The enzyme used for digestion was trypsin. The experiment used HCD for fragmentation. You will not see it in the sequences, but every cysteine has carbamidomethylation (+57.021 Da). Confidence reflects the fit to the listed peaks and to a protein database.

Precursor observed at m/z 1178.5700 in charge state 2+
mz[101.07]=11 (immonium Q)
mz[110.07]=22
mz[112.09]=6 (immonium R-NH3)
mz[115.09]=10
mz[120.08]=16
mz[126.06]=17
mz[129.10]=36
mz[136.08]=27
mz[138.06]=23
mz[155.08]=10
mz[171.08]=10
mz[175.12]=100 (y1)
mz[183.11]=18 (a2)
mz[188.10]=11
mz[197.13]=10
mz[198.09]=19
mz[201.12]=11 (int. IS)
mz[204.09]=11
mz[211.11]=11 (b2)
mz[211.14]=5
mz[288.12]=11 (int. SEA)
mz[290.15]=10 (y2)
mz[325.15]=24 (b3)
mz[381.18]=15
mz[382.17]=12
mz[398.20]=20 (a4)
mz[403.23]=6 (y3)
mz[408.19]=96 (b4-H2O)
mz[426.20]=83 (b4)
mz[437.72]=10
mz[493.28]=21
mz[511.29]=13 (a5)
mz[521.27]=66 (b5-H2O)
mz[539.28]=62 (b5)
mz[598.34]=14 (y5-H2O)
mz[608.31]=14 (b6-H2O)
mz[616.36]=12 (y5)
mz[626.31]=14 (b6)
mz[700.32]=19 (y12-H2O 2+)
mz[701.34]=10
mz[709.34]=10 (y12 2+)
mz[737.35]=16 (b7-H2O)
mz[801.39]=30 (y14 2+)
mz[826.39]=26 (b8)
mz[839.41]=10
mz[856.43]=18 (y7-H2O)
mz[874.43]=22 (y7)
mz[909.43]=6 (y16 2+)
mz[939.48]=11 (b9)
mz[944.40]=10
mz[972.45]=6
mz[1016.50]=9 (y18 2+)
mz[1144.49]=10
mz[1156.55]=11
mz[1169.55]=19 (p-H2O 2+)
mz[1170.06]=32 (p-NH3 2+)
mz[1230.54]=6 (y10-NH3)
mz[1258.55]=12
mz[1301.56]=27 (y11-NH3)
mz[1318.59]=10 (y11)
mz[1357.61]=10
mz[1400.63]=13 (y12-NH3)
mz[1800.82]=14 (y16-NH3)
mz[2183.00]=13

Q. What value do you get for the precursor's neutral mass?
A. 2355.125 Da, the result of (m/z minus 1.00728) times 2.

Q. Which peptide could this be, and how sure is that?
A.
  (pyro)-QVNTISEAIVAEEDEEGRLDR | 99%

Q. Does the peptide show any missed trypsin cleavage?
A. The enzyme failed to cut after R18, giving a count of 1.

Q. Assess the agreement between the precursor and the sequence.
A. A theoretical m/z of 1178.5668 puts the error at +2.7 ppm.